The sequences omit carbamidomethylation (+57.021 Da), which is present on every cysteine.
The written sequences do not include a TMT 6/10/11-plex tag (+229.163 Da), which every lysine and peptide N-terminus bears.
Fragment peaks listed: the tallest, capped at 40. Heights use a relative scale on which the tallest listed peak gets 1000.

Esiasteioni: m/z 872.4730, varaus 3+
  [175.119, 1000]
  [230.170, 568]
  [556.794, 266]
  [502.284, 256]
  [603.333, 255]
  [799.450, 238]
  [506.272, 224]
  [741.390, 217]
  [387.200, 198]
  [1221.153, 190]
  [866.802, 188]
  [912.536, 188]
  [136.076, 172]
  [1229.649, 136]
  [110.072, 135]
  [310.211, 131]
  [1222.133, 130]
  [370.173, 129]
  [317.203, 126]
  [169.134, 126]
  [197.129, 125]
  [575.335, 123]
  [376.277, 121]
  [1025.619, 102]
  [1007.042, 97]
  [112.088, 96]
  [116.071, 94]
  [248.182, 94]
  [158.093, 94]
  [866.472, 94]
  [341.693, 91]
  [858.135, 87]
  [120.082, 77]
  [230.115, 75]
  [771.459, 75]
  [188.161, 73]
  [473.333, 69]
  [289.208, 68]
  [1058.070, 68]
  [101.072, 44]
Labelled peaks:
- y1, 175.119
- y3, 387.200
- y7, 741.390
- y9++, 506.272
- y10++, 556.794
- y18++, 1007.042
- b1, 317.203
- b3, 502.284
- b4, 603.333
- b6, 799.450
- b7, 912.536
- b8, 1025.619
- b21++, 1221.153
- y1-NH3, 158.093
- y3-NH3, 370.173
- a1, 289.208
- a4, 575.335
- a6, 771.459
- precursor-H2O+++, 866.472
- precursor-NH3+++, 866.802
- PV-CO internal, 169.134
- PV internal, 197.129
- QT internal, 230.115
- PVL internal, 310.211
- Imm-Q, 101.072
- Imm-R-NH3, 112.088
- Imm-Y, 136.076
- whole tag, 230.170
ID: SGQTPVLIIYSDTNRPSGIPDR (confidence 0.99)
Mods: only the fixed ones | Precursor error: +2.1 ppm | Intensity explained: 82% | Taxon: Felis catus | Observed mass: 2614.397 Da | Order not fixed by the main ion series: G2-Q3, P5-V6, I9-D12, N14-R15, P16-I19, P20-D21

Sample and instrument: The biological source of the sample is Felis catus. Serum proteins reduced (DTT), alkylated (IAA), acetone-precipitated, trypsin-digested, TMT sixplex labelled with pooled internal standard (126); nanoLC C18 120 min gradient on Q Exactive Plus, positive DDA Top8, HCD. Sample details: material: serum. The proteins underwent trypsin digestion.